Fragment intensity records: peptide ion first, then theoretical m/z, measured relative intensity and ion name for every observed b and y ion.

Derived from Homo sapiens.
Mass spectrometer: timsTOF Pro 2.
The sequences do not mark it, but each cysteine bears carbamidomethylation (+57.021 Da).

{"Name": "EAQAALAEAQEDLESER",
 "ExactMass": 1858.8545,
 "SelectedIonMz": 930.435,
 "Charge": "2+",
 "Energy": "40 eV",
 "mzs": [329.146,391.194,400.183,471.220,520.236,584.304,633.320,655.341,748.347,784.384,855.421,877.390,983.479,1005.448,1076.485,1112.522,1205.528,1227.549,1276.565,1389.649,1460.686,1531.724],
 "intensities": [66,59,28,71,18,100,40,69,34,42,42,30,34,88,49,42,23,31,32,6,19,7],
 "ann": ["b3","y3","b4","b5","y4","b6","y5","b7","y6","b8","b9","y7","b10","y8","y9","b11","y10","b12","y11","y12","y13","y14"]}

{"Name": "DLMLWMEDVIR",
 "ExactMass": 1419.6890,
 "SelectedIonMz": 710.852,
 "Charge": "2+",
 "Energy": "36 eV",
 "mzs": [360.159,387.271,473.243,502.298,631.341,659.322,762.381,790.363,948.461,1061.545,1192.585],
 "intensities": [94,62,46,10,100,64,71,43,86,7,18],
 "ann": ["b3","y3","b4","y4","y5","b5","y6","b6","y7","y8","y9"]}

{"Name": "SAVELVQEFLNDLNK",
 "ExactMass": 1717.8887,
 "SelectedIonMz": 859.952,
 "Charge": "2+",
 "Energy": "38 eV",
 "mzs": [387.187,489.267,500.271,599.340,603.310,716.394,727.398,856.441,863.462,992.505,1003.509,1120.563,1219.632,1345.663,1572.790],
 "intensities": [100,30,32,23,31,42,12,23,33,43,12,42,22,12,17],
 "ann": ["b4","y4","b5","b6","y5","y6","b7","b8","y7","y8","b9","y9","y10","b12","b14"]}

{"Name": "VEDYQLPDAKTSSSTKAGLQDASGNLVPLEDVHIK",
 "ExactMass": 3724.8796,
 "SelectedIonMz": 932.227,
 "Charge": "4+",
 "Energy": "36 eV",
 "mzs": [638.867,667.377,710.893,746.412,748.351,1118.042,1197.077,1225.588,1233.645],
 "intensities": [59,73,52,72,100,88,78,32,15],
 "ann": ["y11^2","y12^2","y13^2","y14^2","b6","b21^2","b23^2","b24^2","y24^2"]}